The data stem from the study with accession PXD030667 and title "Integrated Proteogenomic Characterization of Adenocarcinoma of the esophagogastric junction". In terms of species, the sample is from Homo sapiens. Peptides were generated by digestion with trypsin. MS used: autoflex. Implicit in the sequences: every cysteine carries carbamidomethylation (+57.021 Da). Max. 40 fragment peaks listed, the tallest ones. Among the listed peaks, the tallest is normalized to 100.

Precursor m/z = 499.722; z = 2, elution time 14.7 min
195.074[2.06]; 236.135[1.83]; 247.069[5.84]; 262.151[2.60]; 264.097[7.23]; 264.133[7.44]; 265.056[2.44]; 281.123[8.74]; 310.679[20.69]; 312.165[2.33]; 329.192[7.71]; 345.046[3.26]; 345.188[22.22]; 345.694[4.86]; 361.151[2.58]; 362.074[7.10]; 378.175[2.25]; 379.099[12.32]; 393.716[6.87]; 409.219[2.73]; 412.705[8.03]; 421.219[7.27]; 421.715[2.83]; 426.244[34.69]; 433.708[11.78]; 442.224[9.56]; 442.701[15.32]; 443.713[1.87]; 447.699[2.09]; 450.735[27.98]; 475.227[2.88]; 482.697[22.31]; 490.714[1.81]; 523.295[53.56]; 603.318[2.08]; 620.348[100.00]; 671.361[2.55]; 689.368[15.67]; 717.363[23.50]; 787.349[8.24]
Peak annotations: b2-17 (195.074) | y5^2 (262.151) | internal PS(+79.97) (265.056) | b3-98 (281.123) | y6^2 (310.679) | y3-17 (312.165) | y3 (329.192) | y7-98^2 (345.188) | b3-17 (362.074) | b4-98 (378.175) | b3 (379.099) | y8-98^2 (393.716) | y4-17 (409.219) | y4 (426.244) | y8^2 (442.701) | prec-98^2 (450.735) | b5-98 (475.227) | prec-18^2 (490.714) | y5 (523.295) | y6-17 (603.318) | y6 (620.348) | y7-98 (689.368) | y7 (787.349)
Candidate peptides:
1. NPS(+79.97)PPPPGR 0.99
Mods: phosphorylation on S3
Calculated monoisotopic mass: 997.4382 Da
Intensity explained: 74%
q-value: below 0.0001
Protein: Protein SAAL1 (SAAL1, Q96ER3)
Position in protein: 4-12
Precursor neutral mass: 997.429 Da
Order not shown by the fragments: P7-R9